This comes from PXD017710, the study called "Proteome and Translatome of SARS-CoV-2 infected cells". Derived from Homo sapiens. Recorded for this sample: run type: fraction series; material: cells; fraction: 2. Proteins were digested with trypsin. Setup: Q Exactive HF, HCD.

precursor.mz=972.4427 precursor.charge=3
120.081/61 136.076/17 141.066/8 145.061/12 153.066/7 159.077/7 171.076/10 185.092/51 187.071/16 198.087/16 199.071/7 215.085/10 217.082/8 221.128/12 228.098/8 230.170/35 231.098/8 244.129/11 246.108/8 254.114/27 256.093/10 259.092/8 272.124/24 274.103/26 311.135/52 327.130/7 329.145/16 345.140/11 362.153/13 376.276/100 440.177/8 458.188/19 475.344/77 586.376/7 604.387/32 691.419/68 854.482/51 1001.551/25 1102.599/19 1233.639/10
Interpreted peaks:
376.276,y(1)
475.344,y(2)
604.387,y(3)
691.419,y(4)
854.482,y(5)
1001.551,y(6)
1102.599,y(7)
1233.639,y(8)
185.092,b(2)
272.124,b(3)
329.145,b(4)
458.188,b(5)
586.376,y(3)-H2O
254.114,b(3)-H2O
311.135,b(4)-H2O
440.177,b(5)-H2O
244.129,a(3)
141.066,internal AS-H2O
145.061,internal SG
159.077,internal AS
187.071,internal GE
199.071,internal ES-H2O
217.082,internal ES
228.098,internal SGT-H2O
231.098,internal TE
246.108,internal SGT
256.093,internal SGE-H2O
259.092,internal EE
274.103,internal SGE
345.140,internal ASGE
120.081,Imm-F
136.076,Imm-Y
230.170,tag ion
First choice: [Acetyl]-AASGESGTSGGGGSTEEAFMTFYSEVK[TMT6plex]
Confidence in the match: 0.90
Mods: acetylation on the N-terminus and a TMT 6/10/11-plex tag on K27; Chemical formula: C121[13C]4H188N29[15N]O48S; Theoretical neutral mass: 2914.3018 Da; Error: +1.5 ppm; Explained intensity: 92%; Cleavages seen: 12 of 26; Protein match: DnaJ homolog subfamily C member 8 (DNAJC8, O75937); Location: 2-28; Observed mass: 2914.306 Da; Order not fixed by the main ion series: A1-A2, S6-F19